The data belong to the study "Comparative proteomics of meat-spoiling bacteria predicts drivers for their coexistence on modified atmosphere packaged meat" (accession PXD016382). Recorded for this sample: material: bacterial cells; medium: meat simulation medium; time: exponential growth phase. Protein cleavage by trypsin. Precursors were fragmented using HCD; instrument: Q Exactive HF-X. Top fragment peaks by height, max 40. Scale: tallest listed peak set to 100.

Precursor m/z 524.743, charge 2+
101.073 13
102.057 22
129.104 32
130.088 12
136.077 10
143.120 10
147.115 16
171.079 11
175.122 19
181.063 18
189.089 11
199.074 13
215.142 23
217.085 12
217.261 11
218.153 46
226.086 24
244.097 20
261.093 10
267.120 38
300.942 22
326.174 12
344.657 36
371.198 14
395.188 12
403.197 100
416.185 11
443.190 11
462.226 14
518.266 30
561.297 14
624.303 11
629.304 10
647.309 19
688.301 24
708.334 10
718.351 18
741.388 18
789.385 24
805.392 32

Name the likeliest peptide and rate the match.
ENPM(ox)VDEAK
ID confidence: almost certain

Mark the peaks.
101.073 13 ?
102.057 22 a1
129.104 32 y1-H2O
130.088 12 y1-NH3
136.077 10 ?
143.120 10 ?
147.115 16 y1
171.079 11 ?
175.122 19 ?
181.063 18 ?
189.089 11 ?
199.074 13 ?
215.142 23 ?
217.085 12 ?
217.261 11 ?
218.153 46 y2
226.086 24 b2-H2O
244.097 20 b2
261.093 10 ?
267.120 38 ?
300.942 22 ?
326.174 12 ?
344.657 36 ?
371.198 14 y7-CH4SO^2
395.188 12 ?
403.197 100 y7^2
416.185 11 ?
443.190 11 ?
462.226 14 y4
518.266 30 ?
561.297 14 y5
624.303 11 ?
629.304 10 ?
647.309 19 ?
688.301 24 ?
708.334 10 y6
718.351 18 ?
741.388 18 y7-CH4SO
789.385 24 ?
805.392 32 y7

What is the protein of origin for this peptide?
Gfo/Idh/MocA family oxidoreductase (MX635_03795, A0AAW8R760, Carnobacterium divergens), residues 277 to 285; it is shared, with other genes numbering 2.

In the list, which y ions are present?
y1, y2, y4, y5, y6 and y7.

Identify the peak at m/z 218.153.
Ion: y2. m/z: 218.153. Corresponds to the last 2 residues (AK), charge 1+.

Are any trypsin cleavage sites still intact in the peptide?
Zero.